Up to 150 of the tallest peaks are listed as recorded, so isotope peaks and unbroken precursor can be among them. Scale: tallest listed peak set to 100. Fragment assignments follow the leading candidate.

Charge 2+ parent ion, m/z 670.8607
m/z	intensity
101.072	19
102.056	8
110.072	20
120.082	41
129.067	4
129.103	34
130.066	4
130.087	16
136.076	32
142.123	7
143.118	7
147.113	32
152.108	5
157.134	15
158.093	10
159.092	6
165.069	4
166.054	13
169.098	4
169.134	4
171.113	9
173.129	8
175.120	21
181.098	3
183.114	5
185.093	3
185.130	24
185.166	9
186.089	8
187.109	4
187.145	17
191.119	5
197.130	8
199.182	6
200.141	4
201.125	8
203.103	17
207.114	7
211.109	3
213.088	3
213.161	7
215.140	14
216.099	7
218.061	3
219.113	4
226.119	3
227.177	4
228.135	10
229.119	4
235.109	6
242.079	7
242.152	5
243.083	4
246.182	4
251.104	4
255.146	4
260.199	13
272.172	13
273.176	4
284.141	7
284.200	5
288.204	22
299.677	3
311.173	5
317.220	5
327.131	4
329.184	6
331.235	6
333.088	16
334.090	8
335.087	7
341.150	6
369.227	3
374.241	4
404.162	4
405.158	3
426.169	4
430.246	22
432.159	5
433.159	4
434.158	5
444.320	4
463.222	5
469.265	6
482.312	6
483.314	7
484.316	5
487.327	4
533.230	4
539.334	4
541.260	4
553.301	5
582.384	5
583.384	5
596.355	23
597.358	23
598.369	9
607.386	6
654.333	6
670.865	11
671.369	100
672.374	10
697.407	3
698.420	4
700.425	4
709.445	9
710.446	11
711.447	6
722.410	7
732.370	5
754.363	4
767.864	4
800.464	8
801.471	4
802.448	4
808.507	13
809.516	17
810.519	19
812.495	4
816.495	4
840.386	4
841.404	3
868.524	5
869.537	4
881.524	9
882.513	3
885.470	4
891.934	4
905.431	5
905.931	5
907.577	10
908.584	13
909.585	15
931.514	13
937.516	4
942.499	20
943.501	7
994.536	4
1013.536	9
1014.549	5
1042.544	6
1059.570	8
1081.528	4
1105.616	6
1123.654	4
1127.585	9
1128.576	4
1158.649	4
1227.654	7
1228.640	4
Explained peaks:
101.072 → Q immonium
110.072 → H immonium
120.082 → F immonium
129.103 → y1-18
130.087 → y1-17
147.113 → y1
191.119 → a2
219.113 → b2
260.199 → y2
317.220 → y3
469.265 → y10^2
800.464 → y9
801.471 → y9+i
937.516 → y10
994.536 → y11
1081.528 → b12
Suggested sequence: AFQGHGAGNLAGLK
Confidence in the match: 0.90
Chemical formula: C59H93N19O17; Calculated mass: 1339.6997 Da; Precursor error: +5.3 ppm; Intensity explained: 17%; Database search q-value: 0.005; Protein's organism: Homo sapiens; Measured neutral mass: 1339.707 Da

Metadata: The origin of the sample is Homo sapiens. Cells lysed in 4% SDS, reduced/alkylated, acetone-precipitated, LysC/trypsin digested, SDB-RPS StageTip cleanup; 120-min gradient on 50-cm C18 column, nanoLC 1200 coupled to Q Exactive HF-X, data-dependent top-15, label-free quantification. Recorded for this sample: strain: U-2 OS; material: cells. Peptides were generated by digestion with trypsin. Which fragmentation method? HCD.